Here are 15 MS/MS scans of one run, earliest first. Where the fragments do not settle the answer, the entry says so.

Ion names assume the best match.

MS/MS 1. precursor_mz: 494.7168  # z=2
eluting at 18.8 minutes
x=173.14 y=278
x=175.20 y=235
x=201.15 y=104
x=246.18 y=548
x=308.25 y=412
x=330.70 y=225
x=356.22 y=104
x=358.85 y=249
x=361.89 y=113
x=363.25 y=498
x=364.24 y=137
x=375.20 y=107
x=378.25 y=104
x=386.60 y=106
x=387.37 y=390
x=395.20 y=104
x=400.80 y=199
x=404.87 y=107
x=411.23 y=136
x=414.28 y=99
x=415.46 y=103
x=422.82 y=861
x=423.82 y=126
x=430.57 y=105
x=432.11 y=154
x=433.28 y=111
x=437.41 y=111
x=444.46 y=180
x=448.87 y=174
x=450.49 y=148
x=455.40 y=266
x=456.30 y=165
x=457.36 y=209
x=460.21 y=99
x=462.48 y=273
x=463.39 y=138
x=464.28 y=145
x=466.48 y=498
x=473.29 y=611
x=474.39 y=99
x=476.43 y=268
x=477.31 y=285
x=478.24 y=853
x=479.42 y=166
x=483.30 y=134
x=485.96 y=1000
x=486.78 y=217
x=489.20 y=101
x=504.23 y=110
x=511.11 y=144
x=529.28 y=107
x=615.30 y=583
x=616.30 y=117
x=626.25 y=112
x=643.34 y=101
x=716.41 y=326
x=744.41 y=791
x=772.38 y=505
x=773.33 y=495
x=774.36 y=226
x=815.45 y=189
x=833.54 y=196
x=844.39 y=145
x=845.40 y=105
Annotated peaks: 175.20 y1, 308.25 y5^2, 356.22 b5-H2O, 358.85 y6^2, 363.25 y3, 364.24 y3 M+1, 387.37 y7^2, 422.82 y8^2, 460.21 y4-H2O, 466.48 y9^2, 478.24 y4, 479.42 y4 M+1, 485.96 prec-H2O^2, 615.30 y5, 616.30 y5 M+1, 626.25 b7, 716.41 y6, 773.33 y7, 774.36 y7 M+1, 844.39 y8
Possible identities:
1) GSAGTHN[Deamidated]GMR (firm, 98%)

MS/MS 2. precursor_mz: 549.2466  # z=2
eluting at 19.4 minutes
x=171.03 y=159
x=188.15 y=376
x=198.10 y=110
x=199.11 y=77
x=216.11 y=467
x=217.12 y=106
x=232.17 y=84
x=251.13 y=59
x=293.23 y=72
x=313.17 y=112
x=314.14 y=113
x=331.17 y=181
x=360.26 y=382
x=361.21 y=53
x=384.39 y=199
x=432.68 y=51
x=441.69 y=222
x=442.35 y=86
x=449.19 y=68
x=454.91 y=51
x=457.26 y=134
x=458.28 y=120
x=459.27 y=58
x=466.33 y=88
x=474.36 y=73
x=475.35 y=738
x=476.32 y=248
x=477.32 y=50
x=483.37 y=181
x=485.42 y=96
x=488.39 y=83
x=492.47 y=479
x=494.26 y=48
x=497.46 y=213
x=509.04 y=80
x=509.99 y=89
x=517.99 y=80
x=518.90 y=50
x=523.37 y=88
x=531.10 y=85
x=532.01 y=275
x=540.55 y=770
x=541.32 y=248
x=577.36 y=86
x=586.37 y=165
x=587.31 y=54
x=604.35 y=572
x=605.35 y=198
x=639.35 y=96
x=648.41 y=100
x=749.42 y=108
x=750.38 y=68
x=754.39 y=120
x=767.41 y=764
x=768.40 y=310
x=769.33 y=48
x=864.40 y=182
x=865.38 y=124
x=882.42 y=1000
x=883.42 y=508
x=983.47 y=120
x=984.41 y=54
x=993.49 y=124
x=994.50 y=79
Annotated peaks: 188.15 a2, 198.10 b2-H2O, 216.11 b2, 313.17 b3-H2O, 314.14 b3-NH3, 331.17 b3, 360.26 y3, 361.21 y3 M+1, 384.39 y6^2, 441.69 y7^2, 475.35 y4, 476.32 y4 M+1, 492.47 y8^2, 494.26 b4, 540.55 prec-H2O^2, 586.37 y5-H2O, 604.35 y5, 605.35 y5 M+1, 749.42 y6-H2O, 767.41 y6, 768.40 y6 M+1, 864.40 y7-H2O, 882.42 y7, 883.42 y7 M+1, 983.47 y8, 984.41 y8 M+1
Possible identities:
1) NTDYEN[Deamidated]GRK (good, 95%)

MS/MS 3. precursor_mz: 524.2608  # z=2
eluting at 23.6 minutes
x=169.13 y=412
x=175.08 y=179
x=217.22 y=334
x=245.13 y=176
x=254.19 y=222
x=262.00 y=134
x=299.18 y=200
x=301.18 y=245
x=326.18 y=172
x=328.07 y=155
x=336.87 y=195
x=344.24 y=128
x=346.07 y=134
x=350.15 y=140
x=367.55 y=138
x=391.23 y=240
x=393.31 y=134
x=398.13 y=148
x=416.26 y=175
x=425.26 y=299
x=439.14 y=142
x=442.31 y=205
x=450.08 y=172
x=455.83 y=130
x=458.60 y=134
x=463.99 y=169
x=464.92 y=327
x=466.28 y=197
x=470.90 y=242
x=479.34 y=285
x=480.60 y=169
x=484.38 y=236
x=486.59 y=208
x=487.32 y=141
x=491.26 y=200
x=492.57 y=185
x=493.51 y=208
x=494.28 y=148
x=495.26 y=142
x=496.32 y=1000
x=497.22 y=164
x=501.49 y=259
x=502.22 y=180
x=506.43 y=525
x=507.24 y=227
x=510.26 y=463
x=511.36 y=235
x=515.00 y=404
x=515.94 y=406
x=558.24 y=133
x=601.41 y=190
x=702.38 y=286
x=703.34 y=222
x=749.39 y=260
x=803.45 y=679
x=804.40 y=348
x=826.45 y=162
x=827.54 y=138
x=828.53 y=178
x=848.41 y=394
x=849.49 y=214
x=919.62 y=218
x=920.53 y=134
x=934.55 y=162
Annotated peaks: 217.22 a2, 245.13 b2, 301.18 y3, 328.07 b3-H2O, 346.07 b3, 416.26 y4, 515.00 prec-H2O^2, 601.41 y6, 702.38 y7, 803.45 y8, 934.55 y9
Possible identities:
1) LMTTGQN[Deamidated]GPK (firm, 98%)

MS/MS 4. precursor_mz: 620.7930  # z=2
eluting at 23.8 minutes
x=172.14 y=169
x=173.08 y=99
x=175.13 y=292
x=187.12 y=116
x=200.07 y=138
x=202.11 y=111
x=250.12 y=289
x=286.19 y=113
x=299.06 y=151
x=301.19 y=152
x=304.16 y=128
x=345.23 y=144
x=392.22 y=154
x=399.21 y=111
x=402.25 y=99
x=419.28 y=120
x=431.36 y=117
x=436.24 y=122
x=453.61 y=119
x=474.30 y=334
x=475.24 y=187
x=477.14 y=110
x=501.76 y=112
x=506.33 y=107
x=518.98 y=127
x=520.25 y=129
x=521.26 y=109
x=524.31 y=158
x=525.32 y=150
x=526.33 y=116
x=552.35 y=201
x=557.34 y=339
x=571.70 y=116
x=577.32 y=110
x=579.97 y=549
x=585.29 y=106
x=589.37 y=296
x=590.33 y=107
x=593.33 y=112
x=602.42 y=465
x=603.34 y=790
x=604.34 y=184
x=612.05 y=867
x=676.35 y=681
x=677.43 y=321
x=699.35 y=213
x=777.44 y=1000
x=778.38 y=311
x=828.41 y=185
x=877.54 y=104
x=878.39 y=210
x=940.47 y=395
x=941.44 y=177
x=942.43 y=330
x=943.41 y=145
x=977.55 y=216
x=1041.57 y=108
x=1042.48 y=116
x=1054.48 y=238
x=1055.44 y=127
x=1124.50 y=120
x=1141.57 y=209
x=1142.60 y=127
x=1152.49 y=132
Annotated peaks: 175.13 y1, 187.12 b2, 301.19 b3, 345.23 y3, 436.24 a4, 474.30 y4, 589.37 y5, 590.33 y5 M+1, 612.05 prec-H2O^2, 676.35 y6, 677.43 y6 M+1, 777.44 y7, 778.38 y7 M+1, 878.39 b8-H2O, 940.47 y8, 941.44 y8 M+1, 977.55 b9-H2O, 1054.48 y9, 1055.44 y9 M+1, 1124.50 y10-NH3, 1141.57 y10, 1142.60 y10 M+1
Possible identities:
1) VSNYTSN[Deamidated]EVAR (firm, 98%)

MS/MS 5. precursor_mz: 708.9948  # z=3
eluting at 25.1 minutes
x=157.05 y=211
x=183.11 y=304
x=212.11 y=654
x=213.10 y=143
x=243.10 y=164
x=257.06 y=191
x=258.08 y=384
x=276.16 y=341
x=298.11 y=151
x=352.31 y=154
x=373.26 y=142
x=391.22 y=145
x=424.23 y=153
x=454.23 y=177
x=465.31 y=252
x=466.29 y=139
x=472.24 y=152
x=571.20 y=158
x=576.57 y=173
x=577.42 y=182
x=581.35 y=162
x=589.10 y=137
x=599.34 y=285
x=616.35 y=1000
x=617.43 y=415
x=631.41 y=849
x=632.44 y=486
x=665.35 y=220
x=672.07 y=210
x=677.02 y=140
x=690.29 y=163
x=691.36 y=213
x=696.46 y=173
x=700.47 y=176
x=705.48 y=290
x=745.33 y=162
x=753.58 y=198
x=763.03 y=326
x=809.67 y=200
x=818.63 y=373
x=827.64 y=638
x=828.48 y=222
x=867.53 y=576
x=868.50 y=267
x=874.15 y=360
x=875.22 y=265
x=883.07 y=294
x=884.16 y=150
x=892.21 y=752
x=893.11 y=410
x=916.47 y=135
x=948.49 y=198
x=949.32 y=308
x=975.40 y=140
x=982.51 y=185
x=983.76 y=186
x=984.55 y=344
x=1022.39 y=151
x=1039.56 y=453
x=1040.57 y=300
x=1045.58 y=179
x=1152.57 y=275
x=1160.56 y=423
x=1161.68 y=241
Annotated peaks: 212.11 b3-H2O, 276.16 y2, 391.22 y3, 454.23 b5-H2O, 472.24 b5, 599.34 y5-NH3, 616.35 y5, 617.43 y5 M+1, 690.29 y18^3, 696.46 y12-H2O^2, 705.48 y12^2, 763.03 y13^2, 827.64 y14^2, 867.53 y7, 868.50 y7 M+1, 883.07 y15-H2O^2, 892.21 y15^2, 916.47 b17-H2O^2, 948.49 y16^2, 982.51 y8, 1039.56 y9, 1040.57 y9 M+1, 1152.57 y10
Possible identities:
1) GTALEEDEQLGN[Deamidated]NHPKDEK (tentative, 50%)
2) GTALEEDEQLGNN[Deamidated]HPKDEK (tentative, 45%)

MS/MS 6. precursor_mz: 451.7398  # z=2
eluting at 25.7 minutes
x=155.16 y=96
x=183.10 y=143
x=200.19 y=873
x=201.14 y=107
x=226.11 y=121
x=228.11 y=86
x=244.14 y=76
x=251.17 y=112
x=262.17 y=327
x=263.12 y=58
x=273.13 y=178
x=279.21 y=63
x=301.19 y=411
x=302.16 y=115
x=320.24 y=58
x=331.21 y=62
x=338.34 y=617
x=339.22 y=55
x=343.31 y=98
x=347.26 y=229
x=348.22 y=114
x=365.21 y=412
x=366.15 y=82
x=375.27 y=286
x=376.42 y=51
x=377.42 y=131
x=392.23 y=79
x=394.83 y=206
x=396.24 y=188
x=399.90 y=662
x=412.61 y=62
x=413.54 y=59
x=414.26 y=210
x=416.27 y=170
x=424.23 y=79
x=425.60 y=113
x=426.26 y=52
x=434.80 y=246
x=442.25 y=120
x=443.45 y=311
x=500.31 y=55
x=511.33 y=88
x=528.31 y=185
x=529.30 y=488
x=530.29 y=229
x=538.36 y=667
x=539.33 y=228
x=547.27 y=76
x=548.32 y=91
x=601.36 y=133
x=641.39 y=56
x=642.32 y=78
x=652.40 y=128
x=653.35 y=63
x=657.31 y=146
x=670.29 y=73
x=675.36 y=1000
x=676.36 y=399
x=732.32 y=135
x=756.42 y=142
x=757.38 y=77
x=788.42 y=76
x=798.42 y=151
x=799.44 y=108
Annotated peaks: 200.19 a2, 228.11 b2, 244.14 y2-H2O, 262.17 y2, 338.34 y5^2, 347.26 b3-H2O, 365.21 b3, 366.15 b3 M+1, 375.27 y3, 376.42 y3 M+1, 394.83 y6^2, 500.31 a4, 511.33 b4-NH3, 528.31 b4, 538.36 y4, 539.33 y4 M+1, 641.39 b5, 675.36 y5, 676.36 y5 M+1, 756.42 b6, 757.38 b6 M+1, 788.42 y6
Possible identities:
1) NLHYLDK (firm, 99%)

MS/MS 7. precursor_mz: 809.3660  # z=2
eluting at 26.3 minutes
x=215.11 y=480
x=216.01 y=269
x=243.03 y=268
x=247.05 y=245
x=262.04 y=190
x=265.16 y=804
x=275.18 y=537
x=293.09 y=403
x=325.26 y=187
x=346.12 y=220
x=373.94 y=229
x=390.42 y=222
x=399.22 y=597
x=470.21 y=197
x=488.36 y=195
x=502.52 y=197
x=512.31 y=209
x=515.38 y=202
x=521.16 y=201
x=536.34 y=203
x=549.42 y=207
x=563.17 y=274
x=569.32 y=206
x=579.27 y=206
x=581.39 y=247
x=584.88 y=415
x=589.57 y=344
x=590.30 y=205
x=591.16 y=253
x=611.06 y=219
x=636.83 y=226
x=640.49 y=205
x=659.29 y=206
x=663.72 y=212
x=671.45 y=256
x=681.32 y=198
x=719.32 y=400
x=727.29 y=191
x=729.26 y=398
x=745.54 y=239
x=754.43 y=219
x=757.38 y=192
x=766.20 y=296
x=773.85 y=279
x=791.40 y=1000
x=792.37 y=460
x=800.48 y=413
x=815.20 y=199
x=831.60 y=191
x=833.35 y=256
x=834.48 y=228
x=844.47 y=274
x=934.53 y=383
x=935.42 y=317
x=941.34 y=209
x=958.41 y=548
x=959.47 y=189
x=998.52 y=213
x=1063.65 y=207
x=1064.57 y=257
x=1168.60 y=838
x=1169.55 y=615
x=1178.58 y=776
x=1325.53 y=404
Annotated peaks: 265.16 a2, 275.18 y2, 293.09 b2, 590.30 y5, 719.32 y6, 766.20 b6-H2O, 800.48 prec-H2O^2, 935.42 y8, 1064.57 y9, 1178.58 y10, 1325.53 y11
Possible identities:
1) EYFNETDETVN[Deamidated]KK (good, 95%)

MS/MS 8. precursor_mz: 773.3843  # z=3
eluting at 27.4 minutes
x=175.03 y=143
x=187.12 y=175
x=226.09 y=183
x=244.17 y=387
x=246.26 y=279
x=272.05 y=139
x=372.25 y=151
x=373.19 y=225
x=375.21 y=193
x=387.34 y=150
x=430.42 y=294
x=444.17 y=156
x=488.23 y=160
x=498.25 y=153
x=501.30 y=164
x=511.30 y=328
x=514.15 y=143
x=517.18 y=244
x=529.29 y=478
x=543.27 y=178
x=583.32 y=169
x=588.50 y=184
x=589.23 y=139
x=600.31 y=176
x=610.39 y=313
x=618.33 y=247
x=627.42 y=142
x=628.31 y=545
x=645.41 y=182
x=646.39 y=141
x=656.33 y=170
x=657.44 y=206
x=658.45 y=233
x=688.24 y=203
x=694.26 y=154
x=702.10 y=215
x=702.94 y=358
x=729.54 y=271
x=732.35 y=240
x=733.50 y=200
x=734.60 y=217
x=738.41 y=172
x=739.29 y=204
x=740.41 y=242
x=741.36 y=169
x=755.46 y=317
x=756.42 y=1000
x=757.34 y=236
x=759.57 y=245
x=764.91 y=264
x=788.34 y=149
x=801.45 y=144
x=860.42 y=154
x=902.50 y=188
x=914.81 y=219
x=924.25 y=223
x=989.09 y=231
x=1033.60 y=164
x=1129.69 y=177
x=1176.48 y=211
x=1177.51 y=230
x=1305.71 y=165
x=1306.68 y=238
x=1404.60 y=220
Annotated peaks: 175.03 y1, 187.12 a2, 488.23 y8^2, 589.23 y11^2, 600.31 b11^2, 688.24 b6, 702.94 y13^2, 732.35 y6, 759.57 y14^2, 801.45 b7, 860.42 y7, 924.25 y17^2, 1176.48 y11, 1305.71 y12, 1404.60 y13
Possible identities:
1) VDKEDTIIVEGSGN[Deamidated]KEAVEER (good, 95%)

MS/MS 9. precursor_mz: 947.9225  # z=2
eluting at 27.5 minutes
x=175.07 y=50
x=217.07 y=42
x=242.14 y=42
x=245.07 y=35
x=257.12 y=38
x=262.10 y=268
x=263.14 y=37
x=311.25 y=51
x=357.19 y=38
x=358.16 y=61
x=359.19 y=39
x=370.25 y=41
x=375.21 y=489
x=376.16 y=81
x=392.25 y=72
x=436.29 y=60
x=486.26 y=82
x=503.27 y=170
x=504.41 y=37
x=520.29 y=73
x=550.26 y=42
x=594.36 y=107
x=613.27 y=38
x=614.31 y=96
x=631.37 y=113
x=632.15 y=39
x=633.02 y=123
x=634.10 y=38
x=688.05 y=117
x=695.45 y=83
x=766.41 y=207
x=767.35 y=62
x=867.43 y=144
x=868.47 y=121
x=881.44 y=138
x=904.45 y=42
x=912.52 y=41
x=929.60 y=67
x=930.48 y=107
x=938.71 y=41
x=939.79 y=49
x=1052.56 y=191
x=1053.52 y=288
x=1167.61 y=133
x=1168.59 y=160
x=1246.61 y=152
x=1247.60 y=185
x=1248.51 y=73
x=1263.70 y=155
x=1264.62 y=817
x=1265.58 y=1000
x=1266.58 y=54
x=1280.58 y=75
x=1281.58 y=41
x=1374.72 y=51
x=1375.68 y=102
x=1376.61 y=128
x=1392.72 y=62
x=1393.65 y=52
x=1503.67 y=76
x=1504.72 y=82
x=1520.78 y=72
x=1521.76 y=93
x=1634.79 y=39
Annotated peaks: 175.07 y1, 245.07 b2-NH3, 262.10 b2, 357.19 b3-H2O, 358.16 b3-NH3, 375.21 b3, 376.16 b3 M+1, 436.29 y3, 486.26 b4-NH3, 503.27 b4, 504.41 b4 M+1, 520.29 y4-NH3, 594.36 y5, 613.27 b5-H2O, 614.31 b5-NH3, 631.37 b5, 633.02 y12^2, 688.05 y13-H2O^2, 695.45 y6, 766.41 y7, 767.35 y7 M+1, 881.44 y8, 1052.56 y10, 1167.61 y11, 1246.61 y12-H2O, 1247.60 y12-NH3, 1248.51 y12-NH3 M+1, 1264.62 y12, 1374.72 y13-H2O, 1375.68 y13-NH3, 1392.72 y13, 1393.65 y13 M+1, 1503.67 y14-NH3, 1504.72 y14-NH3 M+1, 1520.78 y14
Possible identities:
1) M[Oxidation]NLQQPN[Deamidated]GNDATGTFNR (fair, 75%)
2) M[Oxidation]NLQQPNGN[Deamidated]DATGTFNR (speculative, 25%)

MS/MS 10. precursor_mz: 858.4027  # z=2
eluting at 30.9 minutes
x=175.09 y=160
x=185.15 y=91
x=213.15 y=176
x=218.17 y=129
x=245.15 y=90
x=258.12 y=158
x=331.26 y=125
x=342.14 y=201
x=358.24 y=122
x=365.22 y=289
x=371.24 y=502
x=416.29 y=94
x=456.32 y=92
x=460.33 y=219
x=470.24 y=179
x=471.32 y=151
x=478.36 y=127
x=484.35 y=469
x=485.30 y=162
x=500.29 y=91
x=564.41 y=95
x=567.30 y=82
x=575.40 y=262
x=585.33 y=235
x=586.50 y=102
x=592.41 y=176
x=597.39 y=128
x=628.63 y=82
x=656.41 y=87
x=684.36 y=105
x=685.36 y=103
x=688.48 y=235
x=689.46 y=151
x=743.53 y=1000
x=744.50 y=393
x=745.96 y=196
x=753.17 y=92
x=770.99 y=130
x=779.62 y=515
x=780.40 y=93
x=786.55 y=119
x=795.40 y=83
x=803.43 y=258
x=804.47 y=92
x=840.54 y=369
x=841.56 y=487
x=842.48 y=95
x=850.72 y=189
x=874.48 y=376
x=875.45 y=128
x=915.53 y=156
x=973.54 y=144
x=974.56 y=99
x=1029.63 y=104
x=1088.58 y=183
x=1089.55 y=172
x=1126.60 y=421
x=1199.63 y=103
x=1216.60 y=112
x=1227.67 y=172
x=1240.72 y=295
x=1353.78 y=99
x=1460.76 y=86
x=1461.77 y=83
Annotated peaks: 218.17 y2, 331.26 y3, 371.24 b4, 460.33 y4, 500.29 b5, 575.40 y5, 688.48 y6, 743.53 b7, 744.50 b7 M+1, 779.62 y14^2, 803.43 y7, 804.47 y7 M+1, 874.48 y8, 875.45 y8 M+1, 973.54 y9, 974.56 y9 M+1, 1088.58 y10, 1199.63 y11-NH3, 1216.60 y11, 1460.76 y13, 1461.77 y13 M+1
Possible identities:
1) GTPDEQDVADLN[Deamidated]ELAK (firm, 99%)

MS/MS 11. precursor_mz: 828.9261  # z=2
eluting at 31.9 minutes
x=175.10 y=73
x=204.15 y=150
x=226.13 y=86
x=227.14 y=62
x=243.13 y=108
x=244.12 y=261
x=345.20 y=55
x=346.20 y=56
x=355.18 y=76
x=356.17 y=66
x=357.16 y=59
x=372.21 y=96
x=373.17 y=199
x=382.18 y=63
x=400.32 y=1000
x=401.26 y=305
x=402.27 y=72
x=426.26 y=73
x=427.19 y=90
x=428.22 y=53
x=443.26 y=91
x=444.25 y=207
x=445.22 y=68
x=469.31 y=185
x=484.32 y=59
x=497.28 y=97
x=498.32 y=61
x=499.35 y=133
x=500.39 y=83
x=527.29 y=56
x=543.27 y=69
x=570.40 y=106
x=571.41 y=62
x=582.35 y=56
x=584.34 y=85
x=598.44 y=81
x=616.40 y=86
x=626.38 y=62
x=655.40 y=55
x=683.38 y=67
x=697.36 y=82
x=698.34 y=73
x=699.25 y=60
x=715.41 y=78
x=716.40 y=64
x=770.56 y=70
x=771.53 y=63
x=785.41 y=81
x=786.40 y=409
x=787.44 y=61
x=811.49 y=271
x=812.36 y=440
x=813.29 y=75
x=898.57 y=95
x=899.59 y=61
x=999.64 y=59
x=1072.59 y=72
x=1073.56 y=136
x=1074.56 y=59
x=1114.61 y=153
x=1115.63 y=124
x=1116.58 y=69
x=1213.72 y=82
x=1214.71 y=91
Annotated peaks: 204.15 y2, 226.13 b2-H2O, 244.12 b2, 345.20 a3, 355.18 b3-H2O, 373.17 b3, 382.18 y4-H2O, 400.32 y4, 401.26 y4 M+1, 426.26 b4-H2O, 427.19 b4-NH3, 444.25 b4, 445.22 b4 M+1, 499.35 y5, 543.27 b5, 570.40 y6, 598.44 y13-H2O^2, 683.38 y7, 770.56 y8, 898.57 y10, 899.59 y10 M+1, 999.64 y11, 1114.61 y12, 1115.63 y12 M+1, 1213.72 y13
Possible identities:
1) N[Deamidated]QEAVDTGASIAVPVGK (fair, 70%)
2) NQ[Deamidated]EAVDTGASIAVPVGK (speculative, 30%)

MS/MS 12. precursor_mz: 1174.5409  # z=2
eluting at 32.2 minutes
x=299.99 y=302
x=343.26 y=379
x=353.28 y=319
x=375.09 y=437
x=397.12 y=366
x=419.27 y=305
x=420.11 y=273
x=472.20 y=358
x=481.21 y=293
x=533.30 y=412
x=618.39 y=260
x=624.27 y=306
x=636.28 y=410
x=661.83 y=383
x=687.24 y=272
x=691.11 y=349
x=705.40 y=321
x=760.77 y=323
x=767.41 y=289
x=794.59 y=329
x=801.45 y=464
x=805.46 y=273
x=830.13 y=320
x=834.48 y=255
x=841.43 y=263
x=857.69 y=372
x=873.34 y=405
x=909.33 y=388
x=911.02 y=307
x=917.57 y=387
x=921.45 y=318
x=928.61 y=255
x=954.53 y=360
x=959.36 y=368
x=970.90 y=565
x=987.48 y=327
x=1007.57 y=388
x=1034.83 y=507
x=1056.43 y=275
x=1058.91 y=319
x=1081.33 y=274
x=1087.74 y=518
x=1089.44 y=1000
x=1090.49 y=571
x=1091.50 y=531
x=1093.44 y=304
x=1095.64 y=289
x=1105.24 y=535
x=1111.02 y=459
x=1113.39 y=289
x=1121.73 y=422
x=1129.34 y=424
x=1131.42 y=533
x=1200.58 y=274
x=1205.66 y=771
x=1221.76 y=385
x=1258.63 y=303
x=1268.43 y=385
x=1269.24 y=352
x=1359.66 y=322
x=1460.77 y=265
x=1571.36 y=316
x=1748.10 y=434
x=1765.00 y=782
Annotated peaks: 533.30 y5, 794.59 y7, 1221.76 y11, 1765.00 y16
Possible identities:
1) NNANAVNLN[Deamidated]NSPSENNFGLTDK (speculative, 15%)
2) NNANAVN[Deamidated]LNNSPSENNFGLTDK (speculative, 15%)
3) NNANAVNLNNSPSEN[Deamidated]NFGLTDK (speculative, 15%)
4) NNANAVNLNN[Deamidated]SPSENNFGLTDK (speculative, 10%)

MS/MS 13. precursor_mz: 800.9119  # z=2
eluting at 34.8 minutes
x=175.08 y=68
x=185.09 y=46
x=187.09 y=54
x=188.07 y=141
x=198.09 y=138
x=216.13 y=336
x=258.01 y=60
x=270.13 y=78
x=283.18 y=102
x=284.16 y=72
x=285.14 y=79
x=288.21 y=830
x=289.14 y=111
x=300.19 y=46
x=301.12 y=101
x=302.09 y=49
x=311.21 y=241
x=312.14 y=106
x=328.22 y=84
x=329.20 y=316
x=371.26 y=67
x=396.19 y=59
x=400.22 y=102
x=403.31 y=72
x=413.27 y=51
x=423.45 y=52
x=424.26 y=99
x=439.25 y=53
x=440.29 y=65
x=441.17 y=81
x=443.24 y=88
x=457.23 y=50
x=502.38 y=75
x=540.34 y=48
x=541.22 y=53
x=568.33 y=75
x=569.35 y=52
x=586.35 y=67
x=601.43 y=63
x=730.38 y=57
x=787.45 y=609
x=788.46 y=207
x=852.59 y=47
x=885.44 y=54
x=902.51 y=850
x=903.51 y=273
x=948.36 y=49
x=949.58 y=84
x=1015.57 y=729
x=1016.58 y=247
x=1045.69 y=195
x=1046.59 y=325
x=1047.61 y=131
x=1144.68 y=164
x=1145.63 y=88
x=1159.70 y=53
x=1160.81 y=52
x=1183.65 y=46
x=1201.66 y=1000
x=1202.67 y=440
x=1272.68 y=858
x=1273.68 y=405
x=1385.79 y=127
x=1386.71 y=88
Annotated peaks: 175.08 y1, 188.07 a2, 198.09 b2-H2O, 216.13 b2, 270.13 y2-H2O, 288.21 y2, 301.12 a3, 311.21 b3-H2O, 329.20 b3, 400.22 b4, 403.31 y3, 439.25 b5-H2O, 440.29 b5-NH3, 457.23 b5, 502.38 y4, 568.33 b6-H2O, 586.35 b6, 601.43 y5, 730.38 y6, 787.45 y7, 788.46 y7 M+1, 885.44 y8-NH3, 902.51 y8, 903.51 y8 M+1, 1015.57 y9, 1016.58 y9 M+1, 1144.68 y10, 1145.63 y10 M+1, 1183.65 y11-H2O, 1201.66 y11, 1202.67 y11 M+1, 1272.68 y12, 1273.68 y12 M+1, 1385.79 y13, 1386.71 y13 M+1
Possible identities:
1) NTLAGELN[Deamidated]GEVVDIR (firm, 98%)

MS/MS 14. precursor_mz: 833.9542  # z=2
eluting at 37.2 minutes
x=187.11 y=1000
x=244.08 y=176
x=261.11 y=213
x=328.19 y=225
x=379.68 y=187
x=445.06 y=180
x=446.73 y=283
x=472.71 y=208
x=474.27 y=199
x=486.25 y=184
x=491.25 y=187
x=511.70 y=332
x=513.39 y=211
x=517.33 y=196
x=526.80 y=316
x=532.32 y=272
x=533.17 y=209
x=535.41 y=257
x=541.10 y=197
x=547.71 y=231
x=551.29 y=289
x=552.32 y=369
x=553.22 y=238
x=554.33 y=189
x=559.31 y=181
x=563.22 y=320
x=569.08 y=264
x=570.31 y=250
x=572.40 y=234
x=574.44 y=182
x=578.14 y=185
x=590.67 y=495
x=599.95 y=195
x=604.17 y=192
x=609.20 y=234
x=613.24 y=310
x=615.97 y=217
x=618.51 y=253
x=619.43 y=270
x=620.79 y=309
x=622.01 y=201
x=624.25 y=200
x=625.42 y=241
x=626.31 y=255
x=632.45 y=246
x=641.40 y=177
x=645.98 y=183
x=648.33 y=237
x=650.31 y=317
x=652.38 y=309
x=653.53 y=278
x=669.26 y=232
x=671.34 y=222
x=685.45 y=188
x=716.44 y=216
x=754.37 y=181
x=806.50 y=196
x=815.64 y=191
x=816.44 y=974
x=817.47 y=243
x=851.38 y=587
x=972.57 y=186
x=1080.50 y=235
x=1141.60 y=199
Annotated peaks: none made
Possible identities: no reliable match

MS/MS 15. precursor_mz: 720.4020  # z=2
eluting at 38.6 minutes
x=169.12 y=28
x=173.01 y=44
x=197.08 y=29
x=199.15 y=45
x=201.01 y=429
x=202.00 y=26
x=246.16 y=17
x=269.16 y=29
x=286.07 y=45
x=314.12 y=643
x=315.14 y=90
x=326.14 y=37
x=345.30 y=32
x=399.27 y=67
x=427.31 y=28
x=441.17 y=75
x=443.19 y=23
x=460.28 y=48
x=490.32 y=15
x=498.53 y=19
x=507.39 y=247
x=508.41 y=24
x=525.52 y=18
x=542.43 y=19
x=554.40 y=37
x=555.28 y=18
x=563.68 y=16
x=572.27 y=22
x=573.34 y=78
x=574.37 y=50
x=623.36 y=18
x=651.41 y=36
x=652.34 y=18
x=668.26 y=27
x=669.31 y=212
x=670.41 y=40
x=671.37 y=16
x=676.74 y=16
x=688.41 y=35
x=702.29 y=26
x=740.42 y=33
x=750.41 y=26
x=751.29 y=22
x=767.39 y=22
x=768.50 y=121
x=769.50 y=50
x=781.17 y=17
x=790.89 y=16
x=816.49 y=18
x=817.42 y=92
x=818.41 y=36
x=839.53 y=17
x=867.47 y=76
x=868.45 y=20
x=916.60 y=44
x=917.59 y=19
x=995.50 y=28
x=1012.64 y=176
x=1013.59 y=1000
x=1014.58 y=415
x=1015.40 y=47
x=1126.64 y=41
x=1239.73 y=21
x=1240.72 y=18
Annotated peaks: 173.01 a2, 201.01 b2, 246.16 y2, 314.12 b3, 345.30 y3, 399.27 a4, 427.31 b4, 443.19 y4-NH3, 460.28 y4, 507.39 y9^2, 573.34 y5, 623.36 b6, 688.41 y6, 817.42 y7, 818.41 y7 M+1, 867.47 b8, 868.45 b8 M+1, 916.60 y8, 917.59 y8 M+1, 995.50 y9-H2O, 1013.59 y9, 1014.58 y9 M+1, 1126.64 y10, 1239.73 y11, 1240.72 y11 M+1
Possible identities:
1) AELIPVEN[Deamidated]LDVVK (firm, 99%)

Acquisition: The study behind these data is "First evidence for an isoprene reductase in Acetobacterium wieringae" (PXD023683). An anaerobic enrichment culture dominated by Acetobacterium wieringae (with a minor Comamonas sp.) was grown on H2/bicarbonate with or without isoprene to find proteins involved in isoprene reduction to methylbutene. Label-free comparative metaproteomics of replicate cultures from both conditions was combined with metagenome-assembled genomes. Recorded for this sample: organism: enrichment culture (Acetobacterium wieringae and Comamonas sp.); material: cells; medium: H2/bicarbonate minimal medium; treatment: isoprene; time: 10 days. The proteins had been digested by trypsin. Acquisition details: instrument Orbitrap Fusion Lumos, fragmentation HCD. Fragment masses are of low resolution, good to about 0.5 m/z.